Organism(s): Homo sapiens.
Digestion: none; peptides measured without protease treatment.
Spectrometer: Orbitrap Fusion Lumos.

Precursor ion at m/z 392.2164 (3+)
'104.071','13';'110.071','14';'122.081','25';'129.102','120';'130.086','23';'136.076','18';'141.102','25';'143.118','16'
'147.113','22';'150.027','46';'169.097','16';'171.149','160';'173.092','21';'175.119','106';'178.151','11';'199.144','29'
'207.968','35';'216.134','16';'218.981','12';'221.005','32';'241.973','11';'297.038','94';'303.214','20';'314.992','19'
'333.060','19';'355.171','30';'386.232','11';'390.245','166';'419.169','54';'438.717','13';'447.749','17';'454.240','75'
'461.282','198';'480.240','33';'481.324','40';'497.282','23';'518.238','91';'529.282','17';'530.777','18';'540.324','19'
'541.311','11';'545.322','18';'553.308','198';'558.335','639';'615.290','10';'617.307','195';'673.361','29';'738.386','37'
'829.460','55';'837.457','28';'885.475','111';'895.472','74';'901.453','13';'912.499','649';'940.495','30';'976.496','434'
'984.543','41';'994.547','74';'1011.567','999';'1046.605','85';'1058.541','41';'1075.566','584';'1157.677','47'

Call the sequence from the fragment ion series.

For the precursor at m/z 392.2164 in charge state 3+, the neutral mass is 1173.627 Da.

y ions, from the C-terminus, starting at water plus a proton (19.018):
y1 175.119: +156.101 = R
y2 303.214: +128.095 = K
y3 390.245: +87.031 = S
y4 461.282: +71.037 = A
y5 558.335: +97.053 = P
y6 673.361: +115.026 = D
y7 829.460: +156.099 = R
y8 976.496: +147.036 = M(+15.99)
y9 1075.566: +99.070 = V
Subtract the last y ion from the whole peptide (MH+): 99.07 = V

b series read N-terminus first; origin at a proton (1.007):
b2 199.144: +198.137 = tentatively V + V
b(n) 617.307: +418.163 = residues not identified by this step

The matched peptide reads VVM[+15.9949]RDPASKR and has a calculated mass of 1173.629 Da.

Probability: 99%
Fragment ions: 175.119 y1, 303.214 y2, 390.245 y3, 461.282 y4, 558.335 y5, 673.361 y6, 829.460 y7, 976.496 y8, 1075.566 y9, 199.144 b2, 617.307 b5, 540.324 y5-H2O, 541.311 y5-NH3, 912.499 y8-CH4SO, 480.240 y8-NH3^2, 1011.567 y9-CH4SO, 1058.541 y9-NH3, 529.282 y9-H2O^2, 553.308 b5-CH4SO, 171.149 a2, 141.102 int PA-CO, 169.097 int PA, 216.134 int SK, 419.169 int M[+15.9949]RD, 518.238 int VM[+15.9949]RD